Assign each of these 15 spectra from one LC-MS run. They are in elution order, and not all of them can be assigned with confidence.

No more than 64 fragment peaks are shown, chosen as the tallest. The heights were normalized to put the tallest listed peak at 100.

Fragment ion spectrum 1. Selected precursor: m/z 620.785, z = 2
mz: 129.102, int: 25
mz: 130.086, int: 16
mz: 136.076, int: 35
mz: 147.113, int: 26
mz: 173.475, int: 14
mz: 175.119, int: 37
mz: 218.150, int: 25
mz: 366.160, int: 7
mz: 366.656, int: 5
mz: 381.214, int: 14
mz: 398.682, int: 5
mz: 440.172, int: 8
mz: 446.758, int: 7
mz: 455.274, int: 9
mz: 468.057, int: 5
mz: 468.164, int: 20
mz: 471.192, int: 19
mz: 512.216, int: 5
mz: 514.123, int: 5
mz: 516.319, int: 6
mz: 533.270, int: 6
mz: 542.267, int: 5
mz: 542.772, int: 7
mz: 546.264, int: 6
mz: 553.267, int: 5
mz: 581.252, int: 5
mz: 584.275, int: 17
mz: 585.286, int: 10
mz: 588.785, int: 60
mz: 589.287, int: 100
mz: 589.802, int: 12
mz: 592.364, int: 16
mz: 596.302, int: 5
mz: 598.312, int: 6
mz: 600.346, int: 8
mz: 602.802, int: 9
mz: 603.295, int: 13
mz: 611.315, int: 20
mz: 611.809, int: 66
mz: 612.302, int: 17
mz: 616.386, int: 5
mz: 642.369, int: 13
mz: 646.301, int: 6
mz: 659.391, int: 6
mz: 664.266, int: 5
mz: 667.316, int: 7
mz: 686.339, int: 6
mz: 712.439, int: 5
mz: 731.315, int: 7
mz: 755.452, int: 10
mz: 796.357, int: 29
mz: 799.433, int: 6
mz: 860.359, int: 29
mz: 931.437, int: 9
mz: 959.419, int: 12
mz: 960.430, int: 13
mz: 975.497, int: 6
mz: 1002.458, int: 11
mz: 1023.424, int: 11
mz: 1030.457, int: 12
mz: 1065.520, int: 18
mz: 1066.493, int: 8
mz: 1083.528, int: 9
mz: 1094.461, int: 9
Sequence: [+27.9949]-GRNDLM[+15.9949]EYAK
Match probability: 0.45
Ions assigned:
y1 147.11
y2 218.15
y3 381.21
b4 471.19
b5 584.28
b6 731.32
b6^2 366.16
b7 860.36
b8 1023.42
b8^2 512.22
b9 1094.46
y1-H2O 129.10
y1-NH3 130.09
b6-CH4SO 667.32
b7-CH4SO 796.36
b8-CH4SO 959.42
b9-CH4SO 1030.46
precursor-CH4SO^2 588.79
imm Y 136.08
b8-CH4SO iso1 960.43

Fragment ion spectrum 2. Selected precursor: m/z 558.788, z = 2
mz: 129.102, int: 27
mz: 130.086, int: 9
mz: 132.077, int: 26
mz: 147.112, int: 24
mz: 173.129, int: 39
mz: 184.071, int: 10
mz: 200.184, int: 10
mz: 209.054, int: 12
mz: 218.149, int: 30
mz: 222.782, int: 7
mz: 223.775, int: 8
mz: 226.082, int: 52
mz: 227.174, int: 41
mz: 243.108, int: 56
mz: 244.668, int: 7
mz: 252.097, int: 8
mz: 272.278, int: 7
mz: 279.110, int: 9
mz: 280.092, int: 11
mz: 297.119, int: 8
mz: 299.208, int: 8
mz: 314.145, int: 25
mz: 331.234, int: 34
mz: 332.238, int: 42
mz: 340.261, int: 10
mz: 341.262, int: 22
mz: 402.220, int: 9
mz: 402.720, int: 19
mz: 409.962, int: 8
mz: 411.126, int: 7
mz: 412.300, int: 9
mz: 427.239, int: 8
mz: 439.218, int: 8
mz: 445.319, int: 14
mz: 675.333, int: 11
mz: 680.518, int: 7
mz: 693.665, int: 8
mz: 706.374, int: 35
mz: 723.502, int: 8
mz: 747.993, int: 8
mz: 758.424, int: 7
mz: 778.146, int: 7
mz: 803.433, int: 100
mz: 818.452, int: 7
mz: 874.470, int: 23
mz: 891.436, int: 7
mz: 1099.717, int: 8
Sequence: NQAPPGLYT[+27.9949]K
Match probability: 0.85
Taxon: Mus musculus
Ions assigned:
y1 147.11
y3 439.22
y6 706.37
y7 803.43
y7^2 402.22
y8 874.47
b2 243.11
b3 314.15
y1-H2O 129.10
y1-NH3 130.09
b2-NH3 226.08
b3-NH3 297.12

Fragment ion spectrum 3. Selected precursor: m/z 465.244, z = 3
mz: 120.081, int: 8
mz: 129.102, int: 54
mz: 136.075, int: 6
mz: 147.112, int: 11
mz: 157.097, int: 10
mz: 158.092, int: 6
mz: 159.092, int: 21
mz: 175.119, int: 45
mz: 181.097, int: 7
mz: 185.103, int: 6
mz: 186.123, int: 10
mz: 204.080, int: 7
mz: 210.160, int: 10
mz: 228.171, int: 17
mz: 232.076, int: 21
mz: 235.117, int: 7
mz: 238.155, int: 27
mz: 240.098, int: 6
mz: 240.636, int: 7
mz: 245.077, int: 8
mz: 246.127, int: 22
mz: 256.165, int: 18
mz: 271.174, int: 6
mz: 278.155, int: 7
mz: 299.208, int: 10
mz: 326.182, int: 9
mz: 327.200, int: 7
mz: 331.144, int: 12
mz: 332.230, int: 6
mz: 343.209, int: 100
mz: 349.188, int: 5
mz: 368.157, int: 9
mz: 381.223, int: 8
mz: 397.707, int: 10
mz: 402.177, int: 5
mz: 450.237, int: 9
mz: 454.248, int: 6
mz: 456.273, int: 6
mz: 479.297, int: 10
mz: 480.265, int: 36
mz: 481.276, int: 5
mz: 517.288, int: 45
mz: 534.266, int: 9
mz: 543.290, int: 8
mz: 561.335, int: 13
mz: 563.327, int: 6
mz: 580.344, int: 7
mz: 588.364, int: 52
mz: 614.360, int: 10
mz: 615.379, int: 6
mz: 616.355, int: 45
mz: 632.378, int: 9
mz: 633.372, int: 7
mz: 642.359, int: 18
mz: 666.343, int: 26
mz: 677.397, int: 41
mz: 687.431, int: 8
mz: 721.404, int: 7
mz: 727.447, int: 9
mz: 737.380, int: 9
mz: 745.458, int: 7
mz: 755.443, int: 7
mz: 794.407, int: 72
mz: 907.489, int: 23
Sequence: [+27.9949]-KVAC[+57.0215]IGAWHPAR
Match probability: 0.70
Ions assigned:
y1 175.12
y3 343.21
y4 480.27
y4^2 240.64
y5 666.34
y6 737.38
y7 794.41
y7^2 397.71
y8 907.49
y8^2 454.25
y9^2 534.27
b1 157.10
b2 256.17
b3 327.20
y1-NH3 158.09
y3-NH3 326.18
b2-H2O 238.16
b4-H2O^2 235.12
a1 129.10
a2 228.17
a3 299.21
internal AC[+57.0215]-CO 204.08
internal AC[+57.0215] 232.08
internal VAC[+57.0215] 331.14
internal AC[+57.0215]IG 402.18
imm W 159.09

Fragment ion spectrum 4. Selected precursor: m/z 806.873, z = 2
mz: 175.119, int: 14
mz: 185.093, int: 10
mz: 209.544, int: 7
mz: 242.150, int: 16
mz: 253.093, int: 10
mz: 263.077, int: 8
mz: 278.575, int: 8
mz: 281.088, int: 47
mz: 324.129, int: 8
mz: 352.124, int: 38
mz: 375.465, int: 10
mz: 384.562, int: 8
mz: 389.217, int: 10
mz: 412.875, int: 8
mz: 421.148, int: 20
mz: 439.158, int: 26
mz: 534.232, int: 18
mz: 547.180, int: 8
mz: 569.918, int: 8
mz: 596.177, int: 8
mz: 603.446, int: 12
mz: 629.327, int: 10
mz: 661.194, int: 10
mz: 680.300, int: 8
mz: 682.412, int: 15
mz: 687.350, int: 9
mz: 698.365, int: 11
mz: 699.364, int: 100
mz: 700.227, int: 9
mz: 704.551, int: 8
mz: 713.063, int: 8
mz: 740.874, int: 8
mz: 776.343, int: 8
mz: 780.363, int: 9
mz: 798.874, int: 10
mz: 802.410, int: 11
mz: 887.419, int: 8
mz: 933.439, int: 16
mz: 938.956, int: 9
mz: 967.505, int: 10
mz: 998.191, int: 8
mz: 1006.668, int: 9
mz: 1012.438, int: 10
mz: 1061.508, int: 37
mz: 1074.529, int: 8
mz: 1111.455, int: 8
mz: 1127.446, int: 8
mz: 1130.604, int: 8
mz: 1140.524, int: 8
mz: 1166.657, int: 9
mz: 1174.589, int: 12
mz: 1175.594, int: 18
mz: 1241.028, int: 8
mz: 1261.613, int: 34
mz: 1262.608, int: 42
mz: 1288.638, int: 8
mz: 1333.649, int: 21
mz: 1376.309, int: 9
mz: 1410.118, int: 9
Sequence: [+27.9949]-DHASIQMNVAEVDR
Match probability: 0.85
Ions assigned:
y1 175.12
y3 389.22
y7 802.41
y8 933.44
y9 1061.51
y10 1174.59
y11 1261.61
b2 281.09
b3 352.12
b4 439.16
b6 680.30
b2-H2O 263.08
b4-H2O 421.15
b5-H2O 534.23
a2 253.09
a3 324.13
y10 iso1 1175.59
y11 iso1 1262.61

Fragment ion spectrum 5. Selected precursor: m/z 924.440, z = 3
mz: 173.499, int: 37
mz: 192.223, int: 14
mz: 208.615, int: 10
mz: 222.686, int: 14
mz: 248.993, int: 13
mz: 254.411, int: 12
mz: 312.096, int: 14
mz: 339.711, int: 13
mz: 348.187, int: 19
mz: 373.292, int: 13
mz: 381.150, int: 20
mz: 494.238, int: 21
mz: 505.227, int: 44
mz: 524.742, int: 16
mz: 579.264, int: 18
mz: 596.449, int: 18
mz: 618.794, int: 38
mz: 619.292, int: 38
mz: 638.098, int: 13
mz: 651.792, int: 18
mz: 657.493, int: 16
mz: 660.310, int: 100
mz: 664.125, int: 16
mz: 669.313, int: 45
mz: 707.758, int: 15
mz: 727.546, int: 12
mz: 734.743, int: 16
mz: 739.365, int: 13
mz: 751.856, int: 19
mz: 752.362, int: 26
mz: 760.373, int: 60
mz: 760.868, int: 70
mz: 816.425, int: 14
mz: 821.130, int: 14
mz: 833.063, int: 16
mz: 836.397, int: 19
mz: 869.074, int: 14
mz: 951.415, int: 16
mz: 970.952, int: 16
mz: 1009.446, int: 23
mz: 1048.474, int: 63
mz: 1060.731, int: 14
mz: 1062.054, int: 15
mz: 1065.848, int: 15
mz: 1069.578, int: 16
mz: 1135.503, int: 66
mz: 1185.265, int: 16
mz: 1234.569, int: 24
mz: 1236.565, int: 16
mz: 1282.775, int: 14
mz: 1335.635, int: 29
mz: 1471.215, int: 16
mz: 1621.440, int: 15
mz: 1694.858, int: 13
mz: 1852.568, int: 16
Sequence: no peptide assigned

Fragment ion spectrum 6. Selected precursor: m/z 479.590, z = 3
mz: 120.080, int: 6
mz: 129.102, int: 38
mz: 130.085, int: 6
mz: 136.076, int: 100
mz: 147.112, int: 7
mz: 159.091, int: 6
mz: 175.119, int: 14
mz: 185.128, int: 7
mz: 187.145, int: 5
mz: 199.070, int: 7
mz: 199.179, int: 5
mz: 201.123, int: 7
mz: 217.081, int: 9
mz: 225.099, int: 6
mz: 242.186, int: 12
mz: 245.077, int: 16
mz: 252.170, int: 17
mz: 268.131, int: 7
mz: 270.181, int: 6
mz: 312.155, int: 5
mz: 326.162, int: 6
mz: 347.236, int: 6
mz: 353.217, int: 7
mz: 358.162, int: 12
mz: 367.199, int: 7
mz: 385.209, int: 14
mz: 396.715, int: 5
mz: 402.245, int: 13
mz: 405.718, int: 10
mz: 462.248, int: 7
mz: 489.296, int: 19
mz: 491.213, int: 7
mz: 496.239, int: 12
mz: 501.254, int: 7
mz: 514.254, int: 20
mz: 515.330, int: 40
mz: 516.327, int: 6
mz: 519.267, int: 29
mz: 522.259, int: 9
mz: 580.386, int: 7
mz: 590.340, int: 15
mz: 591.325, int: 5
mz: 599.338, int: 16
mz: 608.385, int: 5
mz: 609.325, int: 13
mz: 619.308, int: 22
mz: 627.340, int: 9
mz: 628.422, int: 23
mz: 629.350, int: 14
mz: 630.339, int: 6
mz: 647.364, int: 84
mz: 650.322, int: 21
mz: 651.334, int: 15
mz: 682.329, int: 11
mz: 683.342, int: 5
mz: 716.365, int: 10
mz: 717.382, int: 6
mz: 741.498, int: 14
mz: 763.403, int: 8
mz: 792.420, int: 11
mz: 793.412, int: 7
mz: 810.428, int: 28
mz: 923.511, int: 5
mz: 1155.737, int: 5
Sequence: [+27.9949]-KLDELYGTWRK
Match probability: 0.80
Ions assigned:
y1 147.11
y3 489.30
y4 590.34
y5 647.36
y6 810.43
y6^2 405.72
y7 923.51
b2 270.18
b3 385.21
b4 514.25
b5 627.34
y1-NH3 130.09
y5-H2O 629.35
y5-NH3 630.34
y6-H2O 792.42
y6-NH3 793.41
y6-H2O^2 396.72
b2-H2O 252.17
b3-H2O 367.20
b4-H2O 496.24
b5-H2O 609.33
a1 129.10
a2 242.19
a5 599.34
internal DE-CO 217.08
internal DE 245.08
internal LDE 358.16
internal GTWR 501.25
imm Y 136.08
imm W 159.09

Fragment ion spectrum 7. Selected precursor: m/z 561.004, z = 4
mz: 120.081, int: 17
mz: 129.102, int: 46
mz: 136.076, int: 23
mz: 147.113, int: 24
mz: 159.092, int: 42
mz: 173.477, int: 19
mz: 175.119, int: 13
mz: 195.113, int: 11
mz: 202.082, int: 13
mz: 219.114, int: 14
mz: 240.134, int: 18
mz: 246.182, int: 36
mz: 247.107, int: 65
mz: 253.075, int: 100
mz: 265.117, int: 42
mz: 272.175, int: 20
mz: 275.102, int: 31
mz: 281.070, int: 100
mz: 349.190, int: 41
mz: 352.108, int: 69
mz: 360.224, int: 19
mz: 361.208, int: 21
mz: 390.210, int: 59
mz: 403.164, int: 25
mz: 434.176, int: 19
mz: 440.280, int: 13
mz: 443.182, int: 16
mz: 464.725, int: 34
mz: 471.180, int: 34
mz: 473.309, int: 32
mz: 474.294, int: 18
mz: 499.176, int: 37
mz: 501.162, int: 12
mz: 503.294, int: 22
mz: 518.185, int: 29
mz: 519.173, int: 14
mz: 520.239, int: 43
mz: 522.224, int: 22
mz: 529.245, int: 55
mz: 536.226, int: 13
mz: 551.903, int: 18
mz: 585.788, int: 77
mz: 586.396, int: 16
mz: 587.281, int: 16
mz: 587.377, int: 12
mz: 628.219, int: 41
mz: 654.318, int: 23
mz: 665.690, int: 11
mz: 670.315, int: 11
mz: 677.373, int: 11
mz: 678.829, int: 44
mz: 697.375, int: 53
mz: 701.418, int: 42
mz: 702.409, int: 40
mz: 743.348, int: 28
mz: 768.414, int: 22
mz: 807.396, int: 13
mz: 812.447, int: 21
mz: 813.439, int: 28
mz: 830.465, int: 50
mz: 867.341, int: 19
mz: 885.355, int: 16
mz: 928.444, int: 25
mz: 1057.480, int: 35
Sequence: C[+39.9949]HAFEKEWIEC[+57.0215]AHGIGGTR
Match probability: 0.75
Ions assigned:
y1 175.12
y4 390.21
y5 503.29
y7 697.38
y7^2 349.19
y8 768.41
y9 928.44
y9^2 464.73
y10 1057.48
y10^2 529.25
y11^2 585.79
y12^2 678.83
y13^2 743.35
y14^2 807.40
y17^3 654.32
b2 281.07
b3 352.11
b4 499.18
b5 628.22
b7 885.36
b7^2 443.18
b8^2 536.23
y10-H2O^2 520.24
y12-NH3^2 670.32
b7-H2O 867.34
b7-H2O^2 434.18
a2 253.08
a4 471.18
internal AF 219.11
internal IEC[+57.0215] 403.16
imm F 120.08
imm W 159.09

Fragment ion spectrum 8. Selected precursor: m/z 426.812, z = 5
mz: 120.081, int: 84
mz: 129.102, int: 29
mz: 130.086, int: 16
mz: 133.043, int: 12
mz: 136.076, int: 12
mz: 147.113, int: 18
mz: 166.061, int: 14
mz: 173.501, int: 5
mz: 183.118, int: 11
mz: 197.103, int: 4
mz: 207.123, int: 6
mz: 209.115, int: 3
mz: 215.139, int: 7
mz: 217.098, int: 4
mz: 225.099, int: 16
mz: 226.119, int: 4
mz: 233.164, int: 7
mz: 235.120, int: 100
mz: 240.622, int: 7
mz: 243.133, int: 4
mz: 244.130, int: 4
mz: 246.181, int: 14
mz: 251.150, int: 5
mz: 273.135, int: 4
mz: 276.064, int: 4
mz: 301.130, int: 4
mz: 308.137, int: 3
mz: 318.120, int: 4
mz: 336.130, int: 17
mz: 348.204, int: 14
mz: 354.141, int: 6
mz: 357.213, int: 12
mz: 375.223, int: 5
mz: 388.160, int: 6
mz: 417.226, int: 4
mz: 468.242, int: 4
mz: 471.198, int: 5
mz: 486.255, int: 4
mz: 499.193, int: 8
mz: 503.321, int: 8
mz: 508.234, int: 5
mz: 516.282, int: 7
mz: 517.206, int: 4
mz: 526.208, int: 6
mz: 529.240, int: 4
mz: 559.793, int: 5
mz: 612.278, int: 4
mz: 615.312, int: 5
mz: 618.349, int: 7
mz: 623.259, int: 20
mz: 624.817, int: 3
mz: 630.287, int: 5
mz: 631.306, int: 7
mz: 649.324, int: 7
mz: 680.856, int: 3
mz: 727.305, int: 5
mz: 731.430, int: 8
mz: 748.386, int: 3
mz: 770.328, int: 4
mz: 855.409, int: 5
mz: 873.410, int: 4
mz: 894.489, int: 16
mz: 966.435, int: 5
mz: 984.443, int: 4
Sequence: PHLC[+57.0215]DFLESHYLDKEVK
Match probability: 0.99
Ions assigned:
y1 147.11
y2 246.18
y3 375.22
y4 503.32
y5 618.35
y6 731.43
y7 894.49
y8^2 516.28
y9^2 559.79
y11^2 680.86
b2 235.12
b3 348.20
b4 508.23
b5 623.26
b6 770.33
y1-H2O 129.10
y1-NH3 130.09
y3-H2O 357.21
y10-H2O^2 615.31
a2 207.12
internal SH-CO 197.10
internal LE-CO 215.14
internal SH 225.10
internal LE 243.13
internal DK 244.13
internal HL 251.15
internal HY-CO 273.14
internal C[+57.0215]D 276.06
internal HY 301.13
internal ESH-H2O 336.13
internal ESH 354.14
internal SHY 388.16
internal LDKE 486.26
internal ESHY 517.21
internal HLC[+57.0215]D 526.21
internal HYLD 529.24
imm F 120.08
imm C(cam) 133.04
imm Y 136.08

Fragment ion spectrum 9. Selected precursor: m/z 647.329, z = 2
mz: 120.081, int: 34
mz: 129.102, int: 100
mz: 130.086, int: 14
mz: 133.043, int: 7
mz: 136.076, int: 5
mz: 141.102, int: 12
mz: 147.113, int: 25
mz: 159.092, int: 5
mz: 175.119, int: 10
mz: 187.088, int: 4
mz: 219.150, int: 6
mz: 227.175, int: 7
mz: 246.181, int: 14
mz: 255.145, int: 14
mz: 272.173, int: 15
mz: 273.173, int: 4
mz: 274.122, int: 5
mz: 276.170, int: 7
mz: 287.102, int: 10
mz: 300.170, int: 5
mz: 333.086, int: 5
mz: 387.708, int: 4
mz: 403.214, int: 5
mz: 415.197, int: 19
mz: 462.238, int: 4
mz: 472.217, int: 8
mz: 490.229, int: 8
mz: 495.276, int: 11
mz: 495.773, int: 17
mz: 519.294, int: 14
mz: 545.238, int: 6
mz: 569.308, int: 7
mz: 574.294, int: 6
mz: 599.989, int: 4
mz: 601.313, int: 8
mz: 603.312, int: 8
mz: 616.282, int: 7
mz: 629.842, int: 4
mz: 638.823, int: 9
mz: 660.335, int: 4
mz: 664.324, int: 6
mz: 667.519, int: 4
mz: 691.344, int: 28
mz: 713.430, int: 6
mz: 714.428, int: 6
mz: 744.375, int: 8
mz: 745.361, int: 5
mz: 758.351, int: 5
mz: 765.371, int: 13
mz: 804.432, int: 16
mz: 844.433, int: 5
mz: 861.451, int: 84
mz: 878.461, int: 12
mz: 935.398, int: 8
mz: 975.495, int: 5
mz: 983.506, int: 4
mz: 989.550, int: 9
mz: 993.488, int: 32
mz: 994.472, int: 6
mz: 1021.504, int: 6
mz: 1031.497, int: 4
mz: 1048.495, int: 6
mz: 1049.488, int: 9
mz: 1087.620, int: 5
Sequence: [+27.9949]-EFKGLGDC[+57.0215]LVK
Match probability: 0.80
Ions assigned:
y1 147.11
y2 246.18
y4 519.29
y6 691.34
y7 804.43
y8 861.45
y9 989.55
y9^2 495.28
b4 490.23
b5 603.31
b6 660.34
b8 935.40
y1-H2O 129.10
y1-NH3 130.09
y8-NH3 844.43
b2-H2O 287.10
b3-H2O 415.20
b4-H2O 472.22
a4 462.24
precursor-NH3^2 638.82
internal C[+57.0215]L 274.12
internal FK 276.17
internal GDC[+57.0215] 333.09
imm F 120.08
imm C(cam) 133.04

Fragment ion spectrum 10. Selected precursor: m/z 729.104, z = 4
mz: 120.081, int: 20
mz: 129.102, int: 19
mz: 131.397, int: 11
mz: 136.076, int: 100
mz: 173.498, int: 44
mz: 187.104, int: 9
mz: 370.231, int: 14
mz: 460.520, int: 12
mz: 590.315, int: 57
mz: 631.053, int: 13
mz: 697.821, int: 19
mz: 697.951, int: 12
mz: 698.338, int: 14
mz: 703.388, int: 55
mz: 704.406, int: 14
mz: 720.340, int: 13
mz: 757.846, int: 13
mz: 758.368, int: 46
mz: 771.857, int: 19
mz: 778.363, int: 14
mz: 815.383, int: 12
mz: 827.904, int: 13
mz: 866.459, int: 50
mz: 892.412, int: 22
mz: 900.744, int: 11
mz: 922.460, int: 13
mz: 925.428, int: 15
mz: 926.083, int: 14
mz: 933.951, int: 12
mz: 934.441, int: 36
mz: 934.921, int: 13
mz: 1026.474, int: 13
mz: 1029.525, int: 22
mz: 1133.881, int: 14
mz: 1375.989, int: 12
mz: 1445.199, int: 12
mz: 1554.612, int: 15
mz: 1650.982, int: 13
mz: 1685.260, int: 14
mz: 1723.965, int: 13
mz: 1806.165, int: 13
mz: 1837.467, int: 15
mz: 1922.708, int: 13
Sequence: no confident match

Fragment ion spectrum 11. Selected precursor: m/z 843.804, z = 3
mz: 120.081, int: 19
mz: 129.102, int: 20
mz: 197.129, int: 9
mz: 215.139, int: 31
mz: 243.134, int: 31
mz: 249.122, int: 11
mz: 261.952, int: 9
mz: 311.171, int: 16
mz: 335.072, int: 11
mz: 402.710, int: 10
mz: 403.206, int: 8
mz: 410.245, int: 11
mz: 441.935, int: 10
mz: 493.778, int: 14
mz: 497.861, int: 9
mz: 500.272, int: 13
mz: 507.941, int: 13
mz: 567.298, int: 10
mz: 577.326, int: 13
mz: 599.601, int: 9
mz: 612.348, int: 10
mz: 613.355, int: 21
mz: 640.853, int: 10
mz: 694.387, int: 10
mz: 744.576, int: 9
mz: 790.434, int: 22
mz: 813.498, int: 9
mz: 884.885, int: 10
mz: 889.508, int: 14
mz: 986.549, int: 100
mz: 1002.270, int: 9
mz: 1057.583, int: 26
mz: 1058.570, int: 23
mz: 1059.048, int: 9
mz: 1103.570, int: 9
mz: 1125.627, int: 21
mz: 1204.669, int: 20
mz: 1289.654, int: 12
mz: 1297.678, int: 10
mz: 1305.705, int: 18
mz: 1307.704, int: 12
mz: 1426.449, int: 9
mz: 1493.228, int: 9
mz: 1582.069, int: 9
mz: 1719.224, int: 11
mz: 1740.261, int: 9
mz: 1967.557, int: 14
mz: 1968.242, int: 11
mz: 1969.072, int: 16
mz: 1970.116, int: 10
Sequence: VE[+14.0157]TGVLKPGMVVTFAPVNVTTEVK
Match probability: 0.40
Ions assigned:
y5 577.33
y7 790.43
y8 889.51
y9 986.55
y9^2 493.78
y10 1057.58
y11 1204.67
y12 1305.71
b2 243.13
b5 500.27
b6 613.36
b11 1125.63
y1-H2O 129.10
y13-NH3^2 694.39
a2 215.14
internal PV 197.13
internal TF 249.12
internal PVN 311.17
imm F 120.08

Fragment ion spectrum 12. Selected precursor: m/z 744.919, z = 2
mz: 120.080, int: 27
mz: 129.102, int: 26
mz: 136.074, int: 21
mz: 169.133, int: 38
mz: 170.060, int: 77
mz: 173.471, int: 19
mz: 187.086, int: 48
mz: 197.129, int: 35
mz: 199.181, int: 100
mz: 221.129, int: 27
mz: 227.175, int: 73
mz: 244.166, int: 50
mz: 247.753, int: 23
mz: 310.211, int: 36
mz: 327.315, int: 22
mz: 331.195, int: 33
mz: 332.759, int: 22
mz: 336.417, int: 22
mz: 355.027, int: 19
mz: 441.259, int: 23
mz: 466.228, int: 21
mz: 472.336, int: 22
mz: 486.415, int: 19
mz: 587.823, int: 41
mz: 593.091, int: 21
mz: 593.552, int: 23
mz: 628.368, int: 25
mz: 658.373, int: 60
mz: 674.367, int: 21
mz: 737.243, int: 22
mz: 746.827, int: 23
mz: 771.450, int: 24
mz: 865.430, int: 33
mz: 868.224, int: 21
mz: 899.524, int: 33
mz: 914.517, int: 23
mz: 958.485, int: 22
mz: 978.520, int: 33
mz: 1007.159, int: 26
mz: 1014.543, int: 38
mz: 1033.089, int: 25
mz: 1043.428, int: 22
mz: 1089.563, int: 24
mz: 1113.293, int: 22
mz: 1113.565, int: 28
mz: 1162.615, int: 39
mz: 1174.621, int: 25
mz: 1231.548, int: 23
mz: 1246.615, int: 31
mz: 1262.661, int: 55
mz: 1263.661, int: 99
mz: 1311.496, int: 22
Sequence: ILTFDQLALE[+14.0157]SPK
Match probability: 0.85
Taxon: Mus musculus
Ions assigned:
y2 244.17
y3 331.20
y6 658.37
y7 771.45
y8 899.52
y9 1014.54
y11 1262.66
b2 227.18
y1-H2O 129.10
y8-H2O^2 441.26
b3-H2O 310.21
a2 199.18
imm F 120.08

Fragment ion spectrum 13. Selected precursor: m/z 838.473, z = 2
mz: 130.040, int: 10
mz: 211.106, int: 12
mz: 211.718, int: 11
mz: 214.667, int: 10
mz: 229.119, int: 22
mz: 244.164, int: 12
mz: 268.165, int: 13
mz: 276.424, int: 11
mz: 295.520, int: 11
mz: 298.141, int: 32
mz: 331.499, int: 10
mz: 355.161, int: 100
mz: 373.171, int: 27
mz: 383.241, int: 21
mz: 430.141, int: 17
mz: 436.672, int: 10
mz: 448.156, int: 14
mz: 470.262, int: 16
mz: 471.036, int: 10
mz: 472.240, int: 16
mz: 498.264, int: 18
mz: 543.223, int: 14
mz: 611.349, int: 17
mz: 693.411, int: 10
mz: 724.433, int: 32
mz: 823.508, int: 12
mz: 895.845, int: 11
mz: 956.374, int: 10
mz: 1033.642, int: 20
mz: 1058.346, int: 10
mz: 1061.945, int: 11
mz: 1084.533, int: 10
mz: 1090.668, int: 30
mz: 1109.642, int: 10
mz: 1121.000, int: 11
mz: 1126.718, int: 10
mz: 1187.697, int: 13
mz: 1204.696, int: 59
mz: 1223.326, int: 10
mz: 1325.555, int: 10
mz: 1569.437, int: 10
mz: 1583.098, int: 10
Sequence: [+27.9949]-TVSGVNGPLVILDHVK
Match probability: 0.85
Taxon: Mus musculus
Ions assigned:
y3 383.24
y4 498.26
y5 611.35
y6 724.43
y7 823.51
y9 1033.64
y10 1090.67
y11 1204.70
b2 229.12
b4 373.17
b5 472.24
y11-NH3 1187.70
b2-H2O 211.11
b3-H2O 298.14
b4-H2O 355.16
internal GPL 268.17

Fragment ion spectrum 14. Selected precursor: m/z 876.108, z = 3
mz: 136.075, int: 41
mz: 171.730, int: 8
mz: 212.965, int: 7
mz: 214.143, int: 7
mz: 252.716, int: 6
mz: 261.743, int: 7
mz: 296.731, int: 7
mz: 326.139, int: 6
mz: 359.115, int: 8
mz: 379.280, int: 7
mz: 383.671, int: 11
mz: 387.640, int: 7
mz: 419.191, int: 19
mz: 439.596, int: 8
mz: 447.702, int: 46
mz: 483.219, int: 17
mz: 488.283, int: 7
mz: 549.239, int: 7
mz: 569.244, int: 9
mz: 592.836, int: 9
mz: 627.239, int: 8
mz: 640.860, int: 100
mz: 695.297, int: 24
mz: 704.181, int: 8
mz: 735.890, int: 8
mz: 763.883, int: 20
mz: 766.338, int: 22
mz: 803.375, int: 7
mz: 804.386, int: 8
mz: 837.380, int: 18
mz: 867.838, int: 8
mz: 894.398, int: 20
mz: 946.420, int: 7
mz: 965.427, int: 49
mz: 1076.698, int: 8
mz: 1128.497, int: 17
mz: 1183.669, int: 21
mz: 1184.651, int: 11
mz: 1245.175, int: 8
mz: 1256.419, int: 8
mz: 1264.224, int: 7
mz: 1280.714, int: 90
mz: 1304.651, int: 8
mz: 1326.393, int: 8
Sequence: no reliable match

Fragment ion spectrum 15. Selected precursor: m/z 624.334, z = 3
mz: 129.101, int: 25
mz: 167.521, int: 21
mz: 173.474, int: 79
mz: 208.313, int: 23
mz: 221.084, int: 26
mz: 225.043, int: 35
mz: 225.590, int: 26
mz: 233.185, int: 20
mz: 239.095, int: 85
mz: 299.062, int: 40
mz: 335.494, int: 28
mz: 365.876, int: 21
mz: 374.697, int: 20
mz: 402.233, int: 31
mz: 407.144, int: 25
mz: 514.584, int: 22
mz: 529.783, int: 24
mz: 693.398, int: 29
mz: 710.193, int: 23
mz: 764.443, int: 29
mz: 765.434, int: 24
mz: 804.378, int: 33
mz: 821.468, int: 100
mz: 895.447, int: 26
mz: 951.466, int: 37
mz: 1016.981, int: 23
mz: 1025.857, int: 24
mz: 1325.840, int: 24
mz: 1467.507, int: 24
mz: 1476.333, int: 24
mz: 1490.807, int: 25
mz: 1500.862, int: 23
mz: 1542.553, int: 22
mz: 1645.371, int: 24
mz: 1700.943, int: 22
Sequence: [+27.9949]-LNRLPAAGVGDMVMATVK
Match probability: 0.25
Ions assigned:
y9 951.47
b6 693.40
b7 764.44
b8 821.47
y1-H2O 129.10
b8-H2O^2 402.23

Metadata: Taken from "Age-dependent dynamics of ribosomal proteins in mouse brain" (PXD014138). The sample analysed here came from Mus musculus. The sample: strain: CD-1 IGS. The protein sample was treated with trypsin for digestion. Instrument for these spectra: Orbitrap Fusion.